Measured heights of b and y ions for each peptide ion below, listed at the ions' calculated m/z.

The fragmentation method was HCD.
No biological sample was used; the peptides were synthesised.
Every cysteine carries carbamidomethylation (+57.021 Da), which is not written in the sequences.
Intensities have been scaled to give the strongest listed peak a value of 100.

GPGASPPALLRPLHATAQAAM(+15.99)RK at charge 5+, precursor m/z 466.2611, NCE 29
peak 147.113 I=13 "y1+"
peak 155.081 I=30 "b2+"
peak 212.103 I=19 "b3+"
peak 283.140 I=9 "b4+"
peak 370.172 I=10 "b5+"
peak 446.737 I=7 "y8++"
peak 450.249 I=9 "y3+"
peak 467.225 I=6 "b6+"
peak 482.256 I=12 "y9++"
peak 489.605 I=5 "y13+++"
peak 521.286 I=13 "y4+"
peak 527.300 I=9 "y14+++"
peak 564.995 I=10 "y15+++"
peak 588.674 I=14 "y16+++"
peak 592.324 I=16 "y5+"
peak 621.024 I=100 "y17+++"
peak 653.375 I=36 "y18+++"
peak 655.854 I=4 "y12++"
peak 682.386 I=14 "y19+++"
peak 718.412 I=29 "b15++"
peak 720.382 I=13 "y6+"
peak 790.446 I=5 "y14++"
peak 791.419 I=8 "y7+"
peak 846.988 I=6 "y15++"
peak 882.507 I=8 "y16++"
peak 892.467 I=5 "y8+"
peak 931.033 I=12 "y17++"

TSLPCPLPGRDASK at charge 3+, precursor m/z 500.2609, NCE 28
peak 147.113 I=1 "y1+"
peak 189.087 I=12 "b2+"
peak 234.145 I=1 "y2+"
peak 302.171 I=1 "b3+"
peak 305.182 I=2 "y3+"
peak 365.696 I=3 "y7++"
peak 399.224 I=1 "b4+"
peak 420.209 I=1 "y4+"
peak 422.238 I=1 "y8++"
peak 470.764 I=12 "y9++"
peak 550.779 I=15 "y10++"
peak 559.254 I=1 "b5+"
peak 576.310 I=1 "y5+"
peak 599.306 I=100 "y11++"
peak 633.331 I=1 "y6+"
peak 655.848 I=20 "y12++"
peak 699.364 I=5 "y13++"
peak 730.384 I=16 "y7+"
peak 843.468 I=1 "y8+"
peak 940.521 I=32 "y9+"
peak 1100.552 I=2 "y10+"
peak 1197.604 I=1 "y11+"

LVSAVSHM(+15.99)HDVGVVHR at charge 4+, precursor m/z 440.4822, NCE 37
peak 156.593 I=2 "y2++"
peak 175.119 I=51 "y1+"
peak 206.127 I=4 "y3++"
peak 213.160 I=19 "b2+"
peak 255.661 I=3 "y4++"
peak 284.172 I=3 "y5++"
peak 300.192 I=1 "b3+"
peak 312.178 I=23 "y2+"
peak 333.706 I=2 "y6++"
peak 401.533 I=1 "y10+++"
peak 411.246 I=40 "y3+"
peak 430.544 I=2 "y11+++"
peak 459.749 I=10 "y8++"
peak 483.250 I=1 "b14+++"
peak 510.315 I=13 "y4+"
peak 516.256 I=3 "y14+++"
peak 533.267 I=8 "y9++"
peak 547.258 I=2 "b10++"
peak 567.336 I=100 "y5+"
peak 601.796 I=10 "y10++"
peak 645.312 I=19 "y11++"
peak 666.405 I=56 "y6+"
peak 694.846 I=6 "y12++"
peak 730.365 I=4 "y13++"
peak 773.881 I=2 "y14++"
peak 781.432 I=39 "y7+"
peak 918.490 I=46 "y8+"
peak 1065.526 I=6 "y9+"

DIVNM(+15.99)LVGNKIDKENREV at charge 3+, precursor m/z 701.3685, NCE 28
peak 118.086 I=1 "y1+"
peak 229.118 I=32 "b2+"
peak 328.187 I=7 "b3+"
peak 387.709 I=4 "y6++"
peak 442.230 I=3 "b4+"
peak 445.222 I=2 "y7++"
peak 501.764 I=3 "y8++"
peak 517.273 I=5 "y4+"
peak 565.812 I=2 "y9++"
peak 589.265 I=5 "b5+"
peak 622.833 I=4 "y10++"
peak 646.315 I=5 "y5+"
peak 651.344 I=36 "y11++"
peak 700.878 I=100 "y12++"
peak 757.420 I=30 "y13++"
peak 774.410 I=8 "y6+"
peak 830.938 I=20 "y14++"
peak 887.959 I=53 "y15++"
peak 889.437 I=8 "y7+"
peak 937.494 I=35 "y16++"
peak 1002.521 I=3 "y8+"

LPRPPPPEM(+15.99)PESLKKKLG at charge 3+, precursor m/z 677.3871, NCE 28
peak 281.179 I=39 "b5++"
peak 317.218 I=12 "y3+"
peak 329.705 I=36 "b6++"
peak 367.245 I=20 "b3+"
peak 378.232 I=13 "b7++"
peak 387.266 I=19 "y7++"
peak 442.753 I=70 "b8++"
peak 500.314 I=83 "y9++"
peak 516.271 I=87 "b9++"
peak 573.408 I=17 "y5+"
peak 573.831 I=33 "y10++"
peak 773.524 I=20 "y7+"
peak 857.471 I=18 "b15++"
peak 884.499 I=72 "b8+"
peak 910.509 I=11 "y16++"
peak 921.519 I=17 "b16++"
peak 999.620 I=100 "y9+"
peak 1031.534 I=43 "b9+"